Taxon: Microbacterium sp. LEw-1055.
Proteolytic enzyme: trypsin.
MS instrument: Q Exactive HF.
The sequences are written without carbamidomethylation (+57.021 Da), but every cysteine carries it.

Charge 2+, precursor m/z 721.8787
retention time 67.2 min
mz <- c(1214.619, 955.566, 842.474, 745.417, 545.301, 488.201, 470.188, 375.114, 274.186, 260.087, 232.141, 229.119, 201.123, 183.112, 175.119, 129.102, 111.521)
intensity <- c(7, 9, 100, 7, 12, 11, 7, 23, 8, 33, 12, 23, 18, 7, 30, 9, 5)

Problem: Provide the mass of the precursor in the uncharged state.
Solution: Computed: 1441.743 Da. Method: (m/z − 1.00728) × 2.

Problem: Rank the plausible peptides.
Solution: {"IDSGDLPTVAAEVR": "high"}

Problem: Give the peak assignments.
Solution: 175.119 (y1+), 201.123 (a2+), 229.119 (b2+), 260.087 (int DSG), 274.186 (y2+), 375.114 (int DSGD), 470.188 (b5-H2O+), 488.201 (b5+), 545.301 (y5+), 745.417 (y7+), 842.474 (y8+), 955.566 (y9+), 1214.619 (y12+)

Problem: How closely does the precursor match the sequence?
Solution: The error is +1.1 ppm relative to the theoretical m/z of 721.8779.